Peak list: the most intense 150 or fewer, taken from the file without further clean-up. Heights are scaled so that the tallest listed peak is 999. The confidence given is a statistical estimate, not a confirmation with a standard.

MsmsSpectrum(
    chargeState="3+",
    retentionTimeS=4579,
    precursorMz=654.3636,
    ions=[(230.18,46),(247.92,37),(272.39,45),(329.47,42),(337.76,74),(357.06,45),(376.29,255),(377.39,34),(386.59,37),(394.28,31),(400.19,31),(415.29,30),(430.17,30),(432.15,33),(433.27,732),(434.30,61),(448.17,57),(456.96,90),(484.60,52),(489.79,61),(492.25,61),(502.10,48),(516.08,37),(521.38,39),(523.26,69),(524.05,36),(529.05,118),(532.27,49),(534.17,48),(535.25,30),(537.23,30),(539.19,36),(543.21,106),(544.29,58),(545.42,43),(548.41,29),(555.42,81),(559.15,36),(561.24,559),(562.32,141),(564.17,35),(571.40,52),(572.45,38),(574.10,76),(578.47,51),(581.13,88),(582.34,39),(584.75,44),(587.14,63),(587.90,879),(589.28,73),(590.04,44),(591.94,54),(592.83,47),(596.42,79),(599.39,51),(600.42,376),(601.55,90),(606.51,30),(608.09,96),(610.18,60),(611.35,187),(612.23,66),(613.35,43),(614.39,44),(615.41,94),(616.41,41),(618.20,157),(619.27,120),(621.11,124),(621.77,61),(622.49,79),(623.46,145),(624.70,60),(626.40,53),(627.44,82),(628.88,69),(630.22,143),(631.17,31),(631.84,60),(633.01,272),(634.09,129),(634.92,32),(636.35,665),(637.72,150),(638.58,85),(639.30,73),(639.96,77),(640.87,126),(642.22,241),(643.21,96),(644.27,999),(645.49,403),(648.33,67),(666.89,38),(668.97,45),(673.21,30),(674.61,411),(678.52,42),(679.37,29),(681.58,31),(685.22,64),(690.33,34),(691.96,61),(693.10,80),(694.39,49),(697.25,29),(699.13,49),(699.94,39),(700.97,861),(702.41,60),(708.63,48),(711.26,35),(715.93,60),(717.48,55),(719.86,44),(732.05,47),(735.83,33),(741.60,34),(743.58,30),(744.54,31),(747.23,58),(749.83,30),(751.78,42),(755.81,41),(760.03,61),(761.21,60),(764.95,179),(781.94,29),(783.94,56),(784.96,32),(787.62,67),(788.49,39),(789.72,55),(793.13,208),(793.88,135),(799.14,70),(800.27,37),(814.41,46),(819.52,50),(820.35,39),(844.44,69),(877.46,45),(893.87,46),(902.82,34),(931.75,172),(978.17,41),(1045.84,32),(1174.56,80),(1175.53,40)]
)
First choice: (tmt)-C(cam)LEEK(ac)NEILQGK(tmt)
Estimated confidence: 0.99
Molecular formula: C79[13C]8H147N19[15N]2O27S
Precursor error: -0.8 ppm
Backbone bonds with an ion: 5 of 11
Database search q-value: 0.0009
Source protein: Nuclear mitotic apparatus protein 1 (NUMA1, Q14980)
Location: 375-386
Taxon: Homo sapiens
Neutral mass: 1960.069 Da
Fragment annotation: 376.29 y(1), 433.27 y(2), 561.24 y(3), 674.61 y(4), 787.62 y(5), 1174.56 b(7), 587.90 b(7)^2, 644.27 b(8)^2, 700.97 b(9)^2, 764.95 b(10)^2, 377.39 y(1) 13C, 434.30 y(2) 13C, 562.32 y(3) 13C, 788.49 y(5) 13C, 1175.53 b(7) 13C

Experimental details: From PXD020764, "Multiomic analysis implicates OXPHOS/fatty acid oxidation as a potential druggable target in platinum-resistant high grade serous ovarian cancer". Sample from Homo sapiens. Cell lysates digested, acetyl-lysine peptides enriched with an antibody, TMT-10plex labelled with a pooled bridge channel, analysed by LC-MS/MS on an Orbitrap Fusion. Recorded for this sample: material: cells; health: high grade serous ovarian cancer; extract: acetyl-lysine peptide enrichment (acetylome); multiplexed conditions: cell line pairs (platinum-sensitive and resistant), carboplatin 8 h, 24 h or vehicle, plus bridge channel. The protein sample was treated with trypsin for digestion. Note that the data were acquired on Orbitrap Fusion with CID fragmentation. The fragment scans are low resolution (about ±0.5 m/z).